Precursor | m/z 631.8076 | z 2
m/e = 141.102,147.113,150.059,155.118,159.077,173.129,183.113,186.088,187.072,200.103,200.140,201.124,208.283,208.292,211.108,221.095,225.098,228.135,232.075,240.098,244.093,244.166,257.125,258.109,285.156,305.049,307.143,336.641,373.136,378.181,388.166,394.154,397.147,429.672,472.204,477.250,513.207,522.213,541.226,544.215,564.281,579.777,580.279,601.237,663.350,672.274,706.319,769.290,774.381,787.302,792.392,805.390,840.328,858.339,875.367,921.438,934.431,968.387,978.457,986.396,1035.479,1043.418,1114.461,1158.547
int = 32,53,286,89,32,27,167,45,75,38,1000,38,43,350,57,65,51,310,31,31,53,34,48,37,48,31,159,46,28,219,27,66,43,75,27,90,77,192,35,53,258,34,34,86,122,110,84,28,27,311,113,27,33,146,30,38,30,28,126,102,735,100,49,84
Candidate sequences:
1) NLGGEEVSVAC[+57.0215]K (prob. 0.99)
Chemical formula: C51H87N15O20S
Calculated monoisotopic mass: 1261.5973 Da
Precursor mass error: +2.7 ppm
Matched intensity: 52%
Backbone bonds with an ion: 10 of 11
From protein: Alpha-2-HS-glycoprotein (Ahsg, P29699)
Location: 237-248
Organism: Mus musculus
Neutral mass: 1261.601 Da
Order not shown by the fragments: N1-L2
What each peak is:
- y1, 147.113
- int(GE-28), 159.077
- int(GE), 187.072
- a2, 200.140
- b2-17, 211.108
- b2, 228.135
- int(AC[+57.0215]), 232.075
- int(GGE), 244.093
- b3, 285.156
- y2, 307.143
- int(GGEE), 373.136
- y3, 378.181
- y4, 477.250
- y5, 564.281
- y6, 663.350
- y7-18, 774.381
- y7, 792.392
- y8, 921.438
- y9, 978.457
- y10, 1035.479

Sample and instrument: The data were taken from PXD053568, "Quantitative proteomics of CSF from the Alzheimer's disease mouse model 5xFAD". The sample is from Mus musculus. Protein digestion was performed with trypsin. Acquired on Q Exactive HF with HCD.